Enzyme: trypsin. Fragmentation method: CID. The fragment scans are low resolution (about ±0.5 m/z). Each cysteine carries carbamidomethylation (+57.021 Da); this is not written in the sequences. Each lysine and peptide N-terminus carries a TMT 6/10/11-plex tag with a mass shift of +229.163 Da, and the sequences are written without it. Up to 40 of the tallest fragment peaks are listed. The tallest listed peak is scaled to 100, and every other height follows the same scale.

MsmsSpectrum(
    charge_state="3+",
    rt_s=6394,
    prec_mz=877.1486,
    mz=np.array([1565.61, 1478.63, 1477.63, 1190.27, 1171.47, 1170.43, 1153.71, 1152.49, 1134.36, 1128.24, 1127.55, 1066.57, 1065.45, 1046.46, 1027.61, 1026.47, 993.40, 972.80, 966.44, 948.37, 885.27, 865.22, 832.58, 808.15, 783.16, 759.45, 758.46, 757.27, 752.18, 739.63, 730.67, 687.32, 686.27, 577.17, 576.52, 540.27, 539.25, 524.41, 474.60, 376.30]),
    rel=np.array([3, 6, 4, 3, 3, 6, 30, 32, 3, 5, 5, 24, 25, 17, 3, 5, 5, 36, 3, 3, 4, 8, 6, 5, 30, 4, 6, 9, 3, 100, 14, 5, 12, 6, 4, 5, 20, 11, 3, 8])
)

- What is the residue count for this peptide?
  Residues: 19.

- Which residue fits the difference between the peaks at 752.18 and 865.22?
  With a residue mass of 113.08, leucine or isoleucine (L/I) matches the gap of 113.04.

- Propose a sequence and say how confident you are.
  FPDYLTVSPPIGDLQAFYK
P(correct): 99%
Also possible: none

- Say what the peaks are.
  376.30: y1
539.25: y2
540.27: y2 isotope
686.27: y3
687.32: y3 isotope
739.63: y11^2+
752.18: b4
757.27: y4
758.46: y4 isotope
783.16: y12^2+
832.58: y13^2+
865.22: b5
885.27: y5
948.37: b6-H2O
966.44: b6
972.80: b16^2+
1046.46: b17^2+
1065.45: b7
1152.49: b8
1170.43: y8
1171.47: y8 isotope
1477.63: y11

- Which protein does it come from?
  Arginine--tRNA ligase, cytoplasmic (Rars1, Q9D0I9), residues 256 to 274.

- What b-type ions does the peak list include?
  b4, b5, b6, b7, b8, b16 and b17.